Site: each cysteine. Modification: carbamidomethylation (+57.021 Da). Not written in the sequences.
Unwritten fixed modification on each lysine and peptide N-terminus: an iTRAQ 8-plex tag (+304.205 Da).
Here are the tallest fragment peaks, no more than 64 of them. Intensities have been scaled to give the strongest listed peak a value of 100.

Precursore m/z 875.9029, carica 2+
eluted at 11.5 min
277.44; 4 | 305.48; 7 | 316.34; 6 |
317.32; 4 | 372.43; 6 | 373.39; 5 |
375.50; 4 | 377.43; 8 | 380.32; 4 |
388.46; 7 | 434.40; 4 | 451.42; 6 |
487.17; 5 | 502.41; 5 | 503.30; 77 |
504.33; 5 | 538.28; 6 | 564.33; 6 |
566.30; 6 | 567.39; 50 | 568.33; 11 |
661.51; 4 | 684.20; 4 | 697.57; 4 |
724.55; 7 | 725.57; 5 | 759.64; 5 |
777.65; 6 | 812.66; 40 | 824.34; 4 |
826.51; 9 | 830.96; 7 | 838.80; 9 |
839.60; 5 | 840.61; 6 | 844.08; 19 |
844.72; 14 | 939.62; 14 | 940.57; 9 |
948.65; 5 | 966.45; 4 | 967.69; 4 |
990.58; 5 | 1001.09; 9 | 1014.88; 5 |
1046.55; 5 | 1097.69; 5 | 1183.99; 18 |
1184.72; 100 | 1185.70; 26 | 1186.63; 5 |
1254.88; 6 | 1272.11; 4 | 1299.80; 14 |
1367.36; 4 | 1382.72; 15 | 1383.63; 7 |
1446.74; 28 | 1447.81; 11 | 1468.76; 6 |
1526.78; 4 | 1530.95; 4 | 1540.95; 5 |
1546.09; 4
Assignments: y1-NH3 at 434.40 | y1 at 451.42 | b2 at 567.39 | b2 isotope at 568.33 | y4 at 812.66 | b5 at 939.62 | b5 isotope at 940.57 | y7 at 1184.72 | y7 isotope at 1185.70 | y8 at 1299.80
Call: M(ox)DPCDNCSK [0.99]
Modified residues: oxidation on M1 | Calculated monoisotopic mass: 1749.7946 Da | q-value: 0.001

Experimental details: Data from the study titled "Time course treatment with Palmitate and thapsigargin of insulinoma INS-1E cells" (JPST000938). The sample derives from Rattus rattus. Experimental condition: material: INS-1E insulinoma cells; strain: INS-1E. The sample was digested using trypsin. Spectra from LTQ Orbitrap Velos, fragmentation method CID. Fragment tolerance: 0.5 m/z.